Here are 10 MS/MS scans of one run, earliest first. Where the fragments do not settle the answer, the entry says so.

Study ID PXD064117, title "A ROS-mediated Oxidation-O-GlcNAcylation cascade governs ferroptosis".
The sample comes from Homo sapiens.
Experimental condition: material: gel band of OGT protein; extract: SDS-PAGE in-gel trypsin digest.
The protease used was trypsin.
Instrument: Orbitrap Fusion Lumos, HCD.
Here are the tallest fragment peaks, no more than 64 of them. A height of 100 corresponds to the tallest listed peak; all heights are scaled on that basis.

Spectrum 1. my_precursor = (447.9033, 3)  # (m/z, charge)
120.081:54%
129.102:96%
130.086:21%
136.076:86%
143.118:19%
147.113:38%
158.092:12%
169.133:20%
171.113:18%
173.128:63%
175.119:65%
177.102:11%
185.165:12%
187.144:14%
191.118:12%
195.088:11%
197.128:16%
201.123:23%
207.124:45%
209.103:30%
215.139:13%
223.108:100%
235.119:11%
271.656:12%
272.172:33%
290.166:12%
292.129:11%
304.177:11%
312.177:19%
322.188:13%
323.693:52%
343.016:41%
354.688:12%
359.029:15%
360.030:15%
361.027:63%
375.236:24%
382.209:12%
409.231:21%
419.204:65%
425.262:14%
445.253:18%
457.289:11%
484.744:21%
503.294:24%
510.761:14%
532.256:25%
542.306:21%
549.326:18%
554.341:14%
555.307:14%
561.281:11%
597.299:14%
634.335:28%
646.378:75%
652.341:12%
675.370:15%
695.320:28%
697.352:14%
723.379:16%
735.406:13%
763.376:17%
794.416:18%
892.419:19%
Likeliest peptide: HALKEEMQSLR [secure]
Stretches of unproven order: H1-A2, S9-L10
Fragment annotation:
m/z 158.092: y1-NH3
m/z 175.119: y1
m/z 209.103: b2
m/z 290.166: b5^2+
m/z 304.177: b3-H2O
m/z 322.188: b3
m/z 354.688: b6^2+
m/z 375.236: y3
m/z 503.294: y4
m/z 510.761: y8^2+
m/z 634.335: y5
m/z 763.376: y6
m/z 892.419: y7

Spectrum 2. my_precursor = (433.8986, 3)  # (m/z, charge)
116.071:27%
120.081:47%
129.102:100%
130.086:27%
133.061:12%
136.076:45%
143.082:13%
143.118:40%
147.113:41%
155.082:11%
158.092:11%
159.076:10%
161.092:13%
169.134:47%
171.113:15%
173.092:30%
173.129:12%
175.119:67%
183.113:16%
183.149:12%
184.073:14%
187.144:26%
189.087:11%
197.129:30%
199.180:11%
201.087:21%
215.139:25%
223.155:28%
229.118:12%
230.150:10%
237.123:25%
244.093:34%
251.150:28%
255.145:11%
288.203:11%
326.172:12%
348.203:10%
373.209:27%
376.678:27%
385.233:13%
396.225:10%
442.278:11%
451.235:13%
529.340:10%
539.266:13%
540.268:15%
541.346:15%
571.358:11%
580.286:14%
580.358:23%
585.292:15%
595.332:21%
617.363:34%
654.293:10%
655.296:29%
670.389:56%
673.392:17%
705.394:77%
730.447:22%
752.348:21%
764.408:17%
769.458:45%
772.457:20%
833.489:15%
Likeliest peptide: STPLHLAAGYNR [probable]
Stretches of unproven order: S1-T2, P3-L4, L6-A7, G9-N11
Fragment annotation:
m/z 136.076: Y immonium
m/z 158.092: y1-NH3
m/z 161.092: a2
m/z 175.119: y1
m/z 189.087: b2
m/z 396.225: b8^2+
m/z 451.235: y8^2+
m/z 580.286: y5
m/z 764.408: y7

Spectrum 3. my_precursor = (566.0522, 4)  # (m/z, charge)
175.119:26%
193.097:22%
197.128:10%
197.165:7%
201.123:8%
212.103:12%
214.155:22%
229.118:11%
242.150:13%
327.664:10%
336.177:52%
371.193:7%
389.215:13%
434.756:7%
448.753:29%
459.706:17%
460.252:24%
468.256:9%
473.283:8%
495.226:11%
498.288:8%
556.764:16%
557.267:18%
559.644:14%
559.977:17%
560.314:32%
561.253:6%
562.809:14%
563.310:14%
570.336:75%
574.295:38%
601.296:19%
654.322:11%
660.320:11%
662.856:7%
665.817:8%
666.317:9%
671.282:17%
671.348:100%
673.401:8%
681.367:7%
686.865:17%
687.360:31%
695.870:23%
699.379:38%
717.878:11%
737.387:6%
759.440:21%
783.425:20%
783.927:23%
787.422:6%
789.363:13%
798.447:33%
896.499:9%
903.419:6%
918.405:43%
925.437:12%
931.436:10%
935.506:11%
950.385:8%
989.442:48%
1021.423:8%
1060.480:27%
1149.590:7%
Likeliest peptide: QIIDQDKHALLDVTPNAVDR [probable]
Stretches of unproven order: Q1-I2, I3-D12, V13-T14, V18-D19
Fragment annotation:
m/z 175.119: y1
m/z 214.155: a2
m/z 242.150: b2
m/z 327.664: y6-NH3^2+
m/z 336.177: y6^2+
m/z 389.215: y3
m/z 460.252: y4
m/z 557.267: y5-NH3
m/z 563.310: b15^3+
m/z 574.295: y5
m/z 654.322: y6-NH3
m/z 671.348: y6
m/z 686.865: b12-H2O^2+
m/z 687.360: b12-NH3^2+
m/z 695.870: b12^2+
m/z 787.422: b14-NH3^2+
Apparently also in the isolation window: KIQELFHVEPGLQR, 3+, precursor 565.32. Ions: y4 473.283, y5 570.336, y6 699.379, b6 759.440, y7 798.447, b7 896.499, y8 935.506

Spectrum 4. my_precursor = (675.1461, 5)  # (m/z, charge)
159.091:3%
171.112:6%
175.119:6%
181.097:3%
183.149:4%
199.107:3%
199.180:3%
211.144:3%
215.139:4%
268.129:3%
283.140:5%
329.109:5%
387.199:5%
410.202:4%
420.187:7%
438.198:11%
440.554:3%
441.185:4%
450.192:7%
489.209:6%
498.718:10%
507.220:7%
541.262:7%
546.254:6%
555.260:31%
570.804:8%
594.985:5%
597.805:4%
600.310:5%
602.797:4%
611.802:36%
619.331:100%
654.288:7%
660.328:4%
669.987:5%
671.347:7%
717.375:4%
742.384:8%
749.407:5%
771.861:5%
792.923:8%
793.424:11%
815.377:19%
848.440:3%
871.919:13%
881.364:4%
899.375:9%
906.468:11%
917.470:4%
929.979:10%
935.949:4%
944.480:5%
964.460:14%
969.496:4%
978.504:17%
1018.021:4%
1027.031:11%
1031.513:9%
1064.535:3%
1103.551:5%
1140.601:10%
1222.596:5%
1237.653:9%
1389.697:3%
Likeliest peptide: EHHEHASAPLLPPPPTSALSSIASTTAASSAHAK [probable]
Stretches of unproven order: E1-A8, P15-L19, S20-A23, S29-K34
Fragment annotation:
m/z 440.554: b12^3+
m/z 441.185: b8-H2O^2+
m/z 450.192: b8^2+
m/z 498.718: b9^2+
m/z 546.254: b10-H2O^2+
m/z 555.260: b10^2+
m/z 600.310: y6
m/z 602.797: b11-H2O^2+
m/z 611.802: b11^2+
m/z 660.328: b12^2+
m/z 671.347: y7
m/z 717.375: y23^3+
m/z 742.384: y8
m/z 881.364: b8-H2O
m/z 899.375: b8
m/z 929.979: y20^2+
m/z 944.480: y10
m/z 969.496: y21-H2O^2+
m/z 978.504: y21^2+
m/z 1018.021: y22-H2O^2+
m/z 1027.031: y22^2+
m/z 1031.513: y11
m/z 1222.596: b11
m/z 1389.697: y15

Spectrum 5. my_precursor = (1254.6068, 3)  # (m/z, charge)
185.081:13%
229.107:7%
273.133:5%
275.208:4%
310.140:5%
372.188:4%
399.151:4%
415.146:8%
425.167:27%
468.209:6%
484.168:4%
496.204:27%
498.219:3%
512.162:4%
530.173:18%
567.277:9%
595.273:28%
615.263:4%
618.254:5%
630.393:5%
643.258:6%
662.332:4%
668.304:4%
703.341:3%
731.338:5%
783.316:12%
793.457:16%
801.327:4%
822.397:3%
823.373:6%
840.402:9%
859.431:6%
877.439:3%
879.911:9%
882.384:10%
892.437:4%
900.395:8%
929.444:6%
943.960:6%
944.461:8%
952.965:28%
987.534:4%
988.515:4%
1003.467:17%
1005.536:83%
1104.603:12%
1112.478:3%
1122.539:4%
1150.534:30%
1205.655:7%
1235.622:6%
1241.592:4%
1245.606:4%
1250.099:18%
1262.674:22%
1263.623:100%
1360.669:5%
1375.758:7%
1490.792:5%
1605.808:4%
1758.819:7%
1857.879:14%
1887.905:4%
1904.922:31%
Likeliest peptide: GTNVMVTHYFLPPDDAVPSDDDLGTVPDYNQLKK [secure]
Stretches of unproven order: G1-V4, M5-T7, P13-A16, P18-D20, P27-D28, N30-L32
Fragment annotation:
m/z 275.208: y2
m/z 310.140: int PPD
m/z 372.188: b4
m/z 399.151: int PDDA
m/z 415.146: int PSDD
m/z 425.167: int PPDD
m/z 496.204: int PPDDA
m/z 498.219: int PDDAV
m/z 530.173: int PSDDD
m/z 595.273: int PPDDAV
m/z 618.254: int PDYNQ
m/z 630.393: y5
m/z 643.258: int PSDDDL
m/z 703.341: b7
m/z 731.338: int PDYNQL
m/z 793.457: y6
m/z 822.397: b8-H2O
m/z 823.373: b8-NH3
m/z 840.402: b8
m/z 879.911: b16^2+
m/z 929.444: b17^2+
m/z 943.960: y17-H2O^2+
m/z 944.461: y17-NH3^2+
m/z 952.965: y17^2+
m/z 987.534: y8-H2O
m/z 988.515: y8-NH3
m/z 1003.467: b9
m/z 1005.536: y8
m/z 1104.603: y9
m/z 1122.539: a10
m/z 1150.534: b10
m/z 1205.655: y10
m/z 1235.622: a11
m/z 1241.592: y23-NH3^2+
m/z 1245.606: b11-H2O
m/z 1250.099: y23^2+
m/z 1262.674: y11
m/z 1263.623: b11
m/z 1360.669: b12
m/z 1375.758: y12
m/z 1490.792: y13
m/z 1605.808: y14
m/z 1758.819: b16
m/z 1857.879: b17
m/z 1887.905: y17-NH3
m/z 1904.922: y17

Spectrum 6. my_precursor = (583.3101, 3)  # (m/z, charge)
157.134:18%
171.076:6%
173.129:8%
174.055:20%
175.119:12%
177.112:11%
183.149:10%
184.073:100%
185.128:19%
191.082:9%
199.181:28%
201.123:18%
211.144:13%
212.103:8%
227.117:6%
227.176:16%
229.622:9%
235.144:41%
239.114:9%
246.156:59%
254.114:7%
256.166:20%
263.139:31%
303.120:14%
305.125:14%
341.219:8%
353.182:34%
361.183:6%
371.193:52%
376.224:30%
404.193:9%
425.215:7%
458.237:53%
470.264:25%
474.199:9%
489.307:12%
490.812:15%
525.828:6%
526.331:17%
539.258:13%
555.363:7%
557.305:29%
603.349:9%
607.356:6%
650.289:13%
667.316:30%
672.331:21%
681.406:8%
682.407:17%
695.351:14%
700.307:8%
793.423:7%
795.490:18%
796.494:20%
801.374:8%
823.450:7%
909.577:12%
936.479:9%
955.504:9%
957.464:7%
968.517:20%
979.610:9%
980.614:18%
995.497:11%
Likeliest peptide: TVVHGLVDFIQNYSR [probable]
Stretches of unproven order: T1-V2, V3-L6, V7-F9, Y13-S14
Fragment annotation:
m/z 173.129: a2
m/z 175.119: y1
m/z 201.123: b2
m/z 425.215: y3
m/z 539.258: y4
m/z 607.356: b6
m/z 650.289: y5-NH3
m/z 667.316: y5
m/z 968.517: b9

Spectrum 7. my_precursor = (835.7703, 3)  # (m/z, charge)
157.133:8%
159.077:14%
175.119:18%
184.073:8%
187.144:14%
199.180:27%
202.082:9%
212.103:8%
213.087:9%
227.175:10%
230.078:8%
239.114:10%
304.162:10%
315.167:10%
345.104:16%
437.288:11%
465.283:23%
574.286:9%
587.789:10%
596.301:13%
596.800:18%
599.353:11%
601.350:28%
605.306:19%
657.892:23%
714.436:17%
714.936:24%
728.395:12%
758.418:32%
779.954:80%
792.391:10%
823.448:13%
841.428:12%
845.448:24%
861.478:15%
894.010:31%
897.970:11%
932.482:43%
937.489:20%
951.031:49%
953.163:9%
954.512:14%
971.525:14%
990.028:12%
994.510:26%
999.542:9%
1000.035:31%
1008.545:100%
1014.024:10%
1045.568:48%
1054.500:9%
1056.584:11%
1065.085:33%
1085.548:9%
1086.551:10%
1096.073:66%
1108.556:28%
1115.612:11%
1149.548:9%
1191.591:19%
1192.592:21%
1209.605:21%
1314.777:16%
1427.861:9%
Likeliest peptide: NSLPDALLPNLLDRTPNEEIDR [probable]
Stretches of unproven order: N1-S2, P4-D5, P9-D21
Fragment annotation:
m/z 175.119: y1
m/z 184.073: b2-H2O
m/z 202.082: b2
m/z 315.167: b3
m/z 758.418: b14-NH3^2+
m/z 841.428: y14^2+
m/z 897.970: y15^2+
m/z 954.512: y16^2+
m/z 990.028: y17^2+
m/z 1096.073: y19^2+

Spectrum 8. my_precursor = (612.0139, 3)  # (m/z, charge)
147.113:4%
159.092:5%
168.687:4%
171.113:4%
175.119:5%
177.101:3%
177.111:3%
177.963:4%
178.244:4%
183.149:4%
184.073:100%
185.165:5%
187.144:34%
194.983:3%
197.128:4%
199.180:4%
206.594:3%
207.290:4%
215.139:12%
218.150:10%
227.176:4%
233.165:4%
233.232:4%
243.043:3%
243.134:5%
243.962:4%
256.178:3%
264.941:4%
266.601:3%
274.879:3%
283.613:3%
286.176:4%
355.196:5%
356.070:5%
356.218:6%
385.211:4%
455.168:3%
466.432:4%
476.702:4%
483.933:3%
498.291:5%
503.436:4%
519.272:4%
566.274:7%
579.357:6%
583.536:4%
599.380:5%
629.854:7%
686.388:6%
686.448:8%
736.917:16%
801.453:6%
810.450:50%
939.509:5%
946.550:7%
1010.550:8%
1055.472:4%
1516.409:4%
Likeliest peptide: TLFTLEELRAQMLIR [probable]
Stretches of unproven order: T1-L2, E6-I14
Fragment annotation:
m/z 175.119: y1
m/z 187.144: a2
m/z 197.128: b2-H2O
m/z 215.139: b2
m/z 629.854: y10^2+
m/z 686.388: y11^2+
m/z 736.917: y12^2+
m/z 801.453: y13-H2O^2+
m/z 810.450: y13^2+

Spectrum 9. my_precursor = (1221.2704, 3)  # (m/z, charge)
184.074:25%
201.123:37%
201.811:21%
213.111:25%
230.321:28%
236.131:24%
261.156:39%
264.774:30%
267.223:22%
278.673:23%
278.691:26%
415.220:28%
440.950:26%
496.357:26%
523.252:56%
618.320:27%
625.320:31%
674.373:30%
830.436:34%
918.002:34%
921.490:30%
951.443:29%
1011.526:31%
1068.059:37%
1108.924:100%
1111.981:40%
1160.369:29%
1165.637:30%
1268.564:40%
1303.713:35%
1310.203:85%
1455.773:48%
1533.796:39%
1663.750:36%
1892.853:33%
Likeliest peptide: not identified

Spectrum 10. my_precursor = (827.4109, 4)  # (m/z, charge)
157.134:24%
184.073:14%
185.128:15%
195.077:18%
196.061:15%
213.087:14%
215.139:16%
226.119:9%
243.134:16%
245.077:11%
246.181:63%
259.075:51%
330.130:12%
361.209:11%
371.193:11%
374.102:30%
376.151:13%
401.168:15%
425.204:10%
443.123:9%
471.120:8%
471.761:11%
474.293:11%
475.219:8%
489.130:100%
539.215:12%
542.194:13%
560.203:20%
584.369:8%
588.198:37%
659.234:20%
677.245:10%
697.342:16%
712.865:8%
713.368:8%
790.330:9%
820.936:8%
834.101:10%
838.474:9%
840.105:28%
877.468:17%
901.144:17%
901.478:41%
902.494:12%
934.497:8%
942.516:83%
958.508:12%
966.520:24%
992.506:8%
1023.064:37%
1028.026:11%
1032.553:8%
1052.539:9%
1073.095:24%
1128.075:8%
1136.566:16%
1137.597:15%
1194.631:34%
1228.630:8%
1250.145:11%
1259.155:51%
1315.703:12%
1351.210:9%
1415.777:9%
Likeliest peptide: EM(ox)DDVAIEDEVLEQLFKDTKPELEIDVK [probable]
Stretches of unproven order: E1-V5, D9-V11, E13-K20, P21-E24, V27-K28
Fragment annotation:
m/z 157.134: int AI-CO
m/z 185.128: int AI
m/z 213.087: b2-CH4SO
m/z 215.139: int IE-CO
m/z 243.134: int IE
m/z 245.077: int ED
m/z 246.181: y2
m/z 259.075: b2-H2O
m/z 330.130: int DDV
m/z 361.209: y3
m/z 371.193: int LEQ
m/z 374.102: b3-H2O
m/z 401.168: int DDVA
m/z 471.761: y8^2+
m/z 474.293: y4
m/z 489.130: b4-H2O
m/z 588.198: b5-H2O
m/z 659.234: b6-H2O
m/z 677.245: b6
m/z 697.342: int PELEID
m/z 790.330: b7
m/z 877.468: y22^3+
m/z 901.144: y23^3+
m/z 901.478: y23^3+ isotope
m/z 942.516: y8
m/z 966.520: y16^2+
m/z 1023.064: y17^2+
m/z 1194.631: y20^2+
m/z 1250.145: y21-H2O^2+
m/z 1259.155: y21^2+
m/z 1315.703: y22^2+
m/z 1351.210: y23^2+